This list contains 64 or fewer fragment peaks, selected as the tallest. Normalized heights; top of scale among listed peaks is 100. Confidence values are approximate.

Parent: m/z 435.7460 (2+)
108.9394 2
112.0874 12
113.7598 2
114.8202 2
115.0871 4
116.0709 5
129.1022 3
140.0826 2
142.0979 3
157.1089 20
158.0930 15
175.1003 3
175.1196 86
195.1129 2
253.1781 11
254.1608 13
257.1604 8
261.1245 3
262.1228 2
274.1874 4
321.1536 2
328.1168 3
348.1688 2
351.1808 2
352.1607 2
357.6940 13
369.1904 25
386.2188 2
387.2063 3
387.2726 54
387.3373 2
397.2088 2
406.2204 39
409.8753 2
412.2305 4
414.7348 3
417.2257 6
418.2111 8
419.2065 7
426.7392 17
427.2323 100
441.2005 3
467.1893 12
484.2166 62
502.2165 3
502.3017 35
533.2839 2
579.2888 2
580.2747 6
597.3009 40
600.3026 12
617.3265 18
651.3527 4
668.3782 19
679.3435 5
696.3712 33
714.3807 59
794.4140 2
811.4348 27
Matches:
1) RPDDIVR (prob. 0.99)
Chemical formula: C36H63N13O12
Monoisotopic mass: 869.4719 Da
Error: +6.3 ppm
Share of listed intensity explained: 81%
From protein: Large ribosomal subunit protein uL13 (rpl13, Q6LXM6)
Observed mass: 869.477 Da
Annotated peaks: 175.1196 = y1, 274.1874 = y2, 387.2726 = y3, 502.3017 = y4, 617.3265 = y5, 714.3807 = y6, 357.6940 = y6^2+, 254.1608 = b2, 369.1904 = b3, 484.2166 = b4, 597.3009 = b5, 696.3712 = b6, 157.1089 = y1-H2O, 158.0930 = y1-NH3, 257.1604 = y2-NH3, 600.3026 = y5-NH3, 351.1808 = b3-H2O, 352.1607 = b3-NH3, 467.1893 = b4-NH3, 579.2888 = b5-H2O, 580.2747 = b5-NH3, 679.3435 = b6-NH3, 668.3782 = a6, 426.7392 = parent-H2O^2+, 427.2323 = parent-NH3^2+, 328.1168 = int PDD, 441.2005 = int PDDI, 112.0874 = imm(R-NH3)

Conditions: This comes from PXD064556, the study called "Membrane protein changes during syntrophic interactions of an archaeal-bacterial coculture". Species listed for the study: Nitratidesulfovibrio vulgaris str. Hildenborough and Methanococcus maripaludis S2. Protein cleavage by trypsin. The fragmentation method was HCD, and the measurements were made on Orbitrap Exploris 480.